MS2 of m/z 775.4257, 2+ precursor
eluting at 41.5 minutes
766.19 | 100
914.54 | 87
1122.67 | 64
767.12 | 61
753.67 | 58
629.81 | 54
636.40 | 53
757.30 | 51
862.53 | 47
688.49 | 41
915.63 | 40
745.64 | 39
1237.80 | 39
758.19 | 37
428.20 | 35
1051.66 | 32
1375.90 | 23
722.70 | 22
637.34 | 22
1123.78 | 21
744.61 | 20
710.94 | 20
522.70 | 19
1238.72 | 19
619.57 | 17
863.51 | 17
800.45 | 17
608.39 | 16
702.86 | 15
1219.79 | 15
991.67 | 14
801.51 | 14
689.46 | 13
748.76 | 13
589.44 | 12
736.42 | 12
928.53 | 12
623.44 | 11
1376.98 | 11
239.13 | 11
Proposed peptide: (cam)-VRDAHPEVTLTVR
Confidence in the match: 70%
Not ruled out: other [30%]
Measured neutral mass: 1548.837 Da
Labelled peaks:
428.20: b3
589.44: y5
608.39: a5
619.57: y11^2
636.40: b5
637.34: b5 iso1
688.49: y6
689.46: y6 iso1
766.19: prec-H2O^2
800.45: y7-NH3
862.53: b7
863.51: b7 iso1
914.54: y8
915.63: y8 iso1
1051.66: y9
1122.67: y10
1123.78: y10 iso1
1219.79: y11-H2O
1237.80: y11
1238.72: y11 iso1
1375.90: b12
1376.98: b12 iso1

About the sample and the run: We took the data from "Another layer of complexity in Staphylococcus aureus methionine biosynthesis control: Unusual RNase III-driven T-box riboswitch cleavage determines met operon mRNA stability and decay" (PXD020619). Species sampled: Staphylococcus aureus subsp. aureus str. Newman. Recorded for this sample: strain: Newman; material: cells; medium: chemically defined medium without methionine; treatment: methionine addition after methionine deprivation; dose: 10 mM methionine; time: 240 min after methionine addition; method: Orbitrap Elite, label-free. Protease: trypsin. Fragmentation method: CID. Fragment masses are of low resolution, good to about 0.5 m/z.